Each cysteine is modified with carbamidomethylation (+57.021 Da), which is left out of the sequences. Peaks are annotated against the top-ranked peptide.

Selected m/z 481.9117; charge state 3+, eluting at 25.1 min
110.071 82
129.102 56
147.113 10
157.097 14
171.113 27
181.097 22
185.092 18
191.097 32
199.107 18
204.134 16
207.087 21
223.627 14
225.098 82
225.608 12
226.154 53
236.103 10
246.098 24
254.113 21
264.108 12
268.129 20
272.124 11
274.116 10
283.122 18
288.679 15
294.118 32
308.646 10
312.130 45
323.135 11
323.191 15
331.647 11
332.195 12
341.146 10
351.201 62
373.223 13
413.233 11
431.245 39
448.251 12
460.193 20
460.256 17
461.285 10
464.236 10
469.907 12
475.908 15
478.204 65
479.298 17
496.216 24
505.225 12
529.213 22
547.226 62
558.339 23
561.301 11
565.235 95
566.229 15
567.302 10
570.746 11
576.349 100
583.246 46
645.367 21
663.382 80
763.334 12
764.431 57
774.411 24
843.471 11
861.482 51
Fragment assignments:
* 147.113 = y1
* 204.134 = y2
* 351.201 = y3
* 479.298 = y4
* 576.349 = y5
* 288.679 = y5++
* 663.382 = y6
* 332.195 = y6++
* 764.431 = y7
* 861.482 = y8
* 431.245 = y8++
* 225.098 = b2
* 312.130 = b3
* 496.216 = b5
* 583.246 = b6
* 129.102 = y1-H2O
* 461.285 = y4-H2O
* 645.367 = y6-H2O
* 323.191 = y6-H2O++
* 843.471 = y8-H2O
* 207.087 = b2-H2O
* 294.118 = b3-H2O
* 478.204 = b5-H2O
* 565.235 = b6-H2O
* 283.122 = b6-H2O++
* 331.647 = b7-H2O++
* 763.334 = b8-H2O
* 475.908 = prec-H2O+++
* 157.097 = int SP-CO
* 171.113 = int PT-CO
* 181.097 = int PT-H2O
* 185.092 = int SP
* 199.107 = int PT
* 226.154 = int PK
* 254.113 = int SSP-H2O
* 272.124 = int SSP
* 373.223 = int PKF
* 460.256 = int SPKF
* 110.071 = imm(H)
First choice: HSSPSSPTSPKFGK, very high
Molecular formula: C63H98N18O21
Calculated monoisotopic mass: 1442.7154 Da
Bonds covered: 11 of 13
Protein: Cyclin-dependent kinase 14 (CDK14, O94921)
Protein positions: 118-131
Protein's organism: Homo sapiens
Precursor neutral mass: 1442.713 Da
Order not fixed by the main ion series: H1-S2, P4-S5

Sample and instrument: Sample: Homo sapiens. Protein cleavage by trypsin. How were the ions fragmented? By HCD.